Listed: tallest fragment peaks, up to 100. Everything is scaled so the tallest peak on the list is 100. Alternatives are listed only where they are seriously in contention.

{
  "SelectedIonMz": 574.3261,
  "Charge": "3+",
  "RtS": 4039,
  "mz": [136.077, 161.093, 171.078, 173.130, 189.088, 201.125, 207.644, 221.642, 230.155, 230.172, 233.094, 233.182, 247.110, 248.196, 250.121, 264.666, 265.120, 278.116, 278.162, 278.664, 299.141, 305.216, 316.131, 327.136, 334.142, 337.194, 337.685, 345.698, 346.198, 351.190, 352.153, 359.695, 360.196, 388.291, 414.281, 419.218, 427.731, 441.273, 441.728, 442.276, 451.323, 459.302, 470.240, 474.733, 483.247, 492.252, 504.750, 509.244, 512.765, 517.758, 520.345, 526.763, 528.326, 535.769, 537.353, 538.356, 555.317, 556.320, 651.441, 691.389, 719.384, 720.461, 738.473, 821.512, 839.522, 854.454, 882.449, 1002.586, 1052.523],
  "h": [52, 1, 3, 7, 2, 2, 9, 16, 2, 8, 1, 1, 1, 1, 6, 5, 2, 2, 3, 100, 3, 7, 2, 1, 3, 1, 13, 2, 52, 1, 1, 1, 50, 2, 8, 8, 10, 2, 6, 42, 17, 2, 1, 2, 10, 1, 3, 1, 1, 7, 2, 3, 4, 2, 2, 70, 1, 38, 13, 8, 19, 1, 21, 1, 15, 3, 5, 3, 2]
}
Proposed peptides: {"[TMTpro]-HNYYTSISK[TMTpro]": "very strong, 99%"}
PTMs: a TMTpro tag on the N-terminus and a TMTpro tag on K9
Formula: C66[13C]14H123N15[15N]4O22
Monoisotopic mass: 1719.9441 Da
Share of listed intensity explained: 79%
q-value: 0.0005
Species: Mus musculus
Fragment matches: 451.323: y1; 538.356: y2; 651.441: y3; 738.473: y4; 839.522: y5; 1002.586: y6; 442.276: b1; 221.642: b1^2; 556.320: b2; 278.664: b2^2; 719.384: b3; 360.196: b3^2; 882.449: b4; 441.728: b4^2; 492.252: b5^2; 535.769: b6^2; 520.345: y2-H2O; 720.461: y4-H2O; 821.512: y5-H2O; 351.190: b3-H2O^2; 483.247: b5-H2O^2; 1052.523: b6-H2O; 526.763: b6-H2O^2; 414.281: a1; 528.326: a2; 691.389: a3; 854.454: a4; 161.093: internal-TS-CO; 171.078: internal-TS-H2O; 173.130: internal-SI-CO; 189.088: internal-TS; 201.125: internal-SI; 247.110: internal-YT-H2O; 250.121: internal-NY-CO; 265.120: internal-YT; 278.116: internal-NY; 299.141: internal-YY-CO; 327.136: internal-YY; 334.142: internal-YTS-H2O; 352.153: internal-YTS; 136.077: imm. Y; 305.216: tag ion

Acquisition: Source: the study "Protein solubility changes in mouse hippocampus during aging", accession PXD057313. This sample is of Mus musculus origin. Experimental condition: run type: fraction series; material: hippocampus; fraction: 9. The proteins underwent trypsin digestion. The fragmentation method was HCD, and the measurements were made on Orbitrap Exploris 480.